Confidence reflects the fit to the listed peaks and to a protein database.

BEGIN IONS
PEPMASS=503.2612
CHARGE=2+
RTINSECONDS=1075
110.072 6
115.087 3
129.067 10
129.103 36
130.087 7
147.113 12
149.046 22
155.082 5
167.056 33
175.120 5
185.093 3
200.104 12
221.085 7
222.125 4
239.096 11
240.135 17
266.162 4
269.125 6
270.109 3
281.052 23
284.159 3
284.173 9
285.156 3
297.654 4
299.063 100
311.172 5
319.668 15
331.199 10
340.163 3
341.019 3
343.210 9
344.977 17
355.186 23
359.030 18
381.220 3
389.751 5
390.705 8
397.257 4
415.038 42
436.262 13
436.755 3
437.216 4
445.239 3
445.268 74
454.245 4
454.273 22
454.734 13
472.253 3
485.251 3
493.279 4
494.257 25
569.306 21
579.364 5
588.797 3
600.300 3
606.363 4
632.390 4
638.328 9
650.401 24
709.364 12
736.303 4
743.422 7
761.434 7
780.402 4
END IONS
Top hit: EKAS[+79.9663]ILHK (fairly high); alternatively EKLT[+79.9663]GLHK (very low)
The evidence is split between these peptides.
PTMs: phosphorylation on S4 | Precursor error: +2.2 ppm | Explained intensity: 24% | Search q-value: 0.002 | From protein: Sodium/potassium/calcium exchanger 2 (SLC24A2, Q9UI40) | Taxon: Homo sapiens
Marked peaks (best match): 110.072 immonium H, 129.103 y(1)-H2O, 130.087 y(1)-NH3, 147.113 y(1), 240.135 b(2)-H2O, 266.162 y(2)-H2O, 284.173 y(2), 311.172 b(3)-H2O, 381.220 b(7)-H3PO4²⁺, 389.751 y(7)-H3PO4²⁺, 397.257 y(3), 454.273 p-H3PO4²⁺, 494.257 p-H2O²⁺, 579.364 y(5)-H3PO4, 650.401 y(6)-H3PO4, 761.434 b(7)-H3PO4

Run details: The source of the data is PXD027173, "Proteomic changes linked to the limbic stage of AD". The sample analysed here came from Homo sapiens. Sample details: material: brain tissue, perirhinal cortex; clinical group: Alzheimer's disease (Braak stage III-IV); extract: Fe(III)-IMAC phosphopeptide enrichment. Proteolytic enzyme: trypsin. These are HCD spectra acquired on Q Exactive HF.